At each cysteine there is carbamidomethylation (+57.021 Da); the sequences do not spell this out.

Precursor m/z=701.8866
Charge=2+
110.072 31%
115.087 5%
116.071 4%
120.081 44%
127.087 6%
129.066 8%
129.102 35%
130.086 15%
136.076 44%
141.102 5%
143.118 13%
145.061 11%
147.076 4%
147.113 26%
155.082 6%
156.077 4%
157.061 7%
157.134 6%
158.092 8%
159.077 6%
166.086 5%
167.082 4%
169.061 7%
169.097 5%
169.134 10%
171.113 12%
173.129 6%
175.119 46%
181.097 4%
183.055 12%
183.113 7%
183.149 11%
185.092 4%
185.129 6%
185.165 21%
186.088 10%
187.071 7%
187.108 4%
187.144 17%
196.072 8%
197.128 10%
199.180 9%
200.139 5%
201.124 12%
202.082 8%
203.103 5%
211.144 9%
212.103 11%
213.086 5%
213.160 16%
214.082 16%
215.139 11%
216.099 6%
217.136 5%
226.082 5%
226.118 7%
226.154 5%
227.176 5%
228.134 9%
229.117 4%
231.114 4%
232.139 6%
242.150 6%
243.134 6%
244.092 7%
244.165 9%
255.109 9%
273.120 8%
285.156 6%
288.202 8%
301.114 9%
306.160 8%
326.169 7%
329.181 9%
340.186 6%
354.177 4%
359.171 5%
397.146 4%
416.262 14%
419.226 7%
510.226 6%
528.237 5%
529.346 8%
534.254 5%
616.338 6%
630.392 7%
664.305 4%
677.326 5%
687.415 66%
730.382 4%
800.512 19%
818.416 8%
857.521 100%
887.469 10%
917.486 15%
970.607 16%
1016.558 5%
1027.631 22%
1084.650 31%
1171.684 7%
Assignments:
b2	145.061
y1-NH3	158.092
y1	175.119
internal-SGG	202.082
b3-H2O	214.082
internal-GGL	228.134
internal-LGA	242.150
internal-GGLG	285.156
y2	288.202
b4-H2O	301.114
internal-GLGT	329.181
y4	416.262
b7-H2O	528.237
y5	529.346
y6	630.392
y7	687.415
y9	857.521
y10	970.607
y11	1027.631
y12	1084.650
y13	1171.684
Hits:
1) GSSSGGLGLGTLGALR (99%)
PTMs: none
Precursor mass error: +0.8 ppm
Matched intensity: 36%
Bond coverage: 12 of 15
Measured neutral mass: 1401.759 Da
Order not shown by the fragments: G1-S2, G8-L9, G13-A14

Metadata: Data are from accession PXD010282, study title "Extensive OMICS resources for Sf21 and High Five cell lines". Species in the dataset: Spodoptera frugiperda and Trichoplusia ni. Conditions of this sample: strain: Sf21; material: cells; extract: tryptic peptides, high pH reversed-phase prefractionated; method: MaxQuant Andromeda peak list, HCD FTMS. Cleavage enzyme: trypsin. Charge deconvolution was applied to those fragments whose charge was readable.